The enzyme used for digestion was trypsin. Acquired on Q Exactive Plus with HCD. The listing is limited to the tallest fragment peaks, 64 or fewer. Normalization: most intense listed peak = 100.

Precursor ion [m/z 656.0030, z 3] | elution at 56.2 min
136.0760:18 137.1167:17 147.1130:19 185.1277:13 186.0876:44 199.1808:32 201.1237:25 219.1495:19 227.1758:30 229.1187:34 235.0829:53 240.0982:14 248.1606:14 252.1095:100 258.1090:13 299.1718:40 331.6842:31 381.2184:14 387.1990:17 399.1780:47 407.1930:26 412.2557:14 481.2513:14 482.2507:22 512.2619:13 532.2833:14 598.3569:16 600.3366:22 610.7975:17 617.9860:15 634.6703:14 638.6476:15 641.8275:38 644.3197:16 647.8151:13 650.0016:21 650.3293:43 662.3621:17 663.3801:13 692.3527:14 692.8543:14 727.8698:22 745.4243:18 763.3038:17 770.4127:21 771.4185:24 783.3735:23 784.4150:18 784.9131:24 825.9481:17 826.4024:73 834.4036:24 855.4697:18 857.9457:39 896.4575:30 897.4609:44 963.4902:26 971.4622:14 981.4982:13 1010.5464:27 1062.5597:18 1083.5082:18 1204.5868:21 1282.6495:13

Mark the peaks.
{"147.1130": "y1 +K", "248.1606": "y2 +T", "600.3366": "y6", "834.4036": "y8 +SM[Oxidation]", "971.4622": "y9 +H", "1282.6495": "y12 +PTL", "641.8275": "y12²⁺", "692.3527": "y13²⁺ +T", "727.8698": "y14²⁺ +A", "784.4150": "y15²⁺ +L", "857.9457": "y16²⁺ +F", "617.9860": "y17³⁺ +H", "252.1095": "b2 +NH", "399.1780": "b3 +F", "512.2619": "b4 +L", "825.9481": "y16-CH4SO²⁺", "235.0829": "b2-NH3", "634.6703": "precursor-CH4SO³⁺", "650.0016": "precursor-H2O³⁺", "650.3293": "precursor-NH3³⁺", "692.8543": "y13²⁺ iso1", "784.9131": "y15²⁺ iso1"}

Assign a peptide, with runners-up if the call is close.
NHFLATPTLHSM[Oxidation]PSPATK
Probability: 0.99